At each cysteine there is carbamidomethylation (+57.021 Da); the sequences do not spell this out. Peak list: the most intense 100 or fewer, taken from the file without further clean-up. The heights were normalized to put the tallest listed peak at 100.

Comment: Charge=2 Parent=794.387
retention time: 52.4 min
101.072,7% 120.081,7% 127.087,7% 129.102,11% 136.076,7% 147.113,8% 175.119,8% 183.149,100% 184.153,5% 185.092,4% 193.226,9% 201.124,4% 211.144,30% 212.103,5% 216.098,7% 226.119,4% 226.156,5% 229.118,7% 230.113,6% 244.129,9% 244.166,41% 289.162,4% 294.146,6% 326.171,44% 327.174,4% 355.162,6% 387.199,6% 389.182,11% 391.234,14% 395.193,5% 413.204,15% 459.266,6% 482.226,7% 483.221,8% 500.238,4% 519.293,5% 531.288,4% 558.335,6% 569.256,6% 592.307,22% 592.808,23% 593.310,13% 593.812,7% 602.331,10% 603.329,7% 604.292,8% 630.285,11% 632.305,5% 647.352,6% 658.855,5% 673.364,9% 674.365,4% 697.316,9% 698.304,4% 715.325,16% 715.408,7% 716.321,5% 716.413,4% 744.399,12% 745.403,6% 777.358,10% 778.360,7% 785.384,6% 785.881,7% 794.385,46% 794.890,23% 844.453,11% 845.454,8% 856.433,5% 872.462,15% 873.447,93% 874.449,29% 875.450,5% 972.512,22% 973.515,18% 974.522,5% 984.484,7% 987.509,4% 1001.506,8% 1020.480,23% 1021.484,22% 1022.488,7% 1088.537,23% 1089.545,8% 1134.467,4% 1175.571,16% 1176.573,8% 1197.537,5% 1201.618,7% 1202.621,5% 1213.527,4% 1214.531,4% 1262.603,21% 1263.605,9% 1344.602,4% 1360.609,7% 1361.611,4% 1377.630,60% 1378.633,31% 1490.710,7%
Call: PIDSSSQPQ[Deamidated]QQFPK (confidence 0.98)
Mods: deamidation on Q9 | Elemental formula: C69H106N18O25 | Calculated mass: 1586.7577 Da | Bond coverage: 12 of 13 | Protein: Zinc finger protein 185 (ZNF185, O15231) | Protein positions: 94-107 | Observed mass: 1586.759 Da | Residues the ladder does not order: P8-Q9
Ion assignments:
mz,ion
147.113,y1
244.166,y2
391.234,y3
519.293,y4
647.352,y5
873.447,y7
1001.506,y8
1088.537,y9
1175.571,y10
1262.603,y11
1377.630,y12
1490.710,y13
211.144,b2
326.171,b3
413.204,b4
500.238,b5
715.325,b7
1197.537,b11
1344.602,b12
129.102,y1-H2O
226.156,y2-H2O
984.484,y8-NH3
1360.609,y12-NH3
395.193,b4-H2O
482.226,b5-H2O
569.256,b6-H2O
697.316,b7-H2O
698.304,b7-NH3
183.149,a2
785.384,precursor-H2O^2+
785.881,precursor-NH3^2+
794.385,precursor^2+
201.124,internal ID-CO
216.098,internal SQ
226.119,internal QP
229.118,internal ID
355.162,internal QPQ[Deamidated]
483.221,internal QPQ[Deamidated]Q
630.285,internal PQ[Deamidated]QQF
101.072,immonium Q
120.081,immonium F
184.153,a2 isotope
327.174,b3 isotope
794.890,precursor^2+ isotope
874.449,y7 isotope
875.450,y7 2nd isotope
1089.545,y9 isotope
1176.573,y10 isotope
1263.605,y11 isotope
1361.611,y12-NH3 isotope
1378.633,y12 isotope

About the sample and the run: Sample from Homo sapiens. Digest: trypsin. How were the ions fragmented? By HCD.